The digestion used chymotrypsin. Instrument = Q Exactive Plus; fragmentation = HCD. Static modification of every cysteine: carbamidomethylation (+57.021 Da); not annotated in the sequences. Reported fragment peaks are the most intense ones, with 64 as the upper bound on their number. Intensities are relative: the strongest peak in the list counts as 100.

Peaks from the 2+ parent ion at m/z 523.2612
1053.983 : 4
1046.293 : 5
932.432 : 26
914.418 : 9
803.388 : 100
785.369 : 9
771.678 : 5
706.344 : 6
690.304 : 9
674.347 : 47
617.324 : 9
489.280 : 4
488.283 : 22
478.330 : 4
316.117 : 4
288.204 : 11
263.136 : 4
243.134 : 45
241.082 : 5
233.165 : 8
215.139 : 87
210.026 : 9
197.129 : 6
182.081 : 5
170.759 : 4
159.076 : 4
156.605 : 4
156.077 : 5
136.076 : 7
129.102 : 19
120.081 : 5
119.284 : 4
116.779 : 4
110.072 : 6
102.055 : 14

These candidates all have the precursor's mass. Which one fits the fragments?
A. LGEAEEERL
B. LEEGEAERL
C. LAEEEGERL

Select B (LEEGEAERL).

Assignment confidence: confident, 99%
Explained peaks:
- imm(E), 102.06
- a2, 215.14
- b2, 243.13
- y2, 288.20
- y4, 488.28
- y5, 617.32
- y6, 674.35
- y7, 803.39
- b8, 914.42
- y8, 932.43